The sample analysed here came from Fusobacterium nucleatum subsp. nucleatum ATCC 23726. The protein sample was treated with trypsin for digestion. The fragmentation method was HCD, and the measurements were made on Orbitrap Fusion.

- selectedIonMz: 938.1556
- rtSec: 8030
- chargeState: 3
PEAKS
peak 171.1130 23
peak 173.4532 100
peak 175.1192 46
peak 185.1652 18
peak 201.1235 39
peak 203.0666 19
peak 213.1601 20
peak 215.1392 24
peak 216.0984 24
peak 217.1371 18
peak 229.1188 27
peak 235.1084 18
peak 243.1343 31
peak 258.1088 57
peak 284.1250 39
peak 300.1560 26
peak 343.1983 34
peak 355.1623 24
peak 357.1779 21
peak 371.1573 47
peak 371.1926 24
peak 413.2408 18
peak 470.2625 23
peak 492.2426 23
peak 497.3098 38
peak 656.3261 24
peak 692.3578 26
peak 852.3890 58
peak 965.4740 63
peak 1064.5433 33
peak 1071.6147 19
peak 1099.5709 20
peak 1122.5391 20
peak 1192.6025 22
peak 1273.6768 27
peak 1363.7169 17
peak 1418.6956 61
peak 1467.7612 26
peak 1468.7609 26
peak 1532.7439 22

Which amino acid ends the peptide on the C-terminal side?
R, arginine.

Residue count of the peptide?
The peptide is 26 residues long.

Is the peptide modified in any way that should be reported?
Modified: yes (carbamidomethylation on C20).

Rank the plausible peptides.
AADIVADIGLEIVNPEQVIC[+57.0215]TVTTDR, very high

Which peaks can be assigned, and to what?
175.1192 -> y1, 258.1088 -> b3, 300.1560 -> internal-ADI, 343.1983 -> a4, 355.1623 -> internal-PEQ, 357.1779 -> internal-EQV, 371.1926 -> b4, 413.2408 -> internal-IGLE, 470.2625 -> b5, 492.2426 -> y4, 656.3261 -> b7, 692.3578 -> y6, 852.3890 -> y7, 965.4740 -> y8, 1064.5433 -> y9, 1192.6025 -> y10, 1418.6956 -> y12, 1532.7439 -> y13

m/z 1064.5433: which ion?
m/z: 1064.5433 | Ion: y9 | Description: the last 9 residues (VICTVTTDR), charge 1+

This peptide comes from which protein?
DNA-directed RNA polymerase subunit alpha (rpoA, Q8RE44), residues 111 to 136.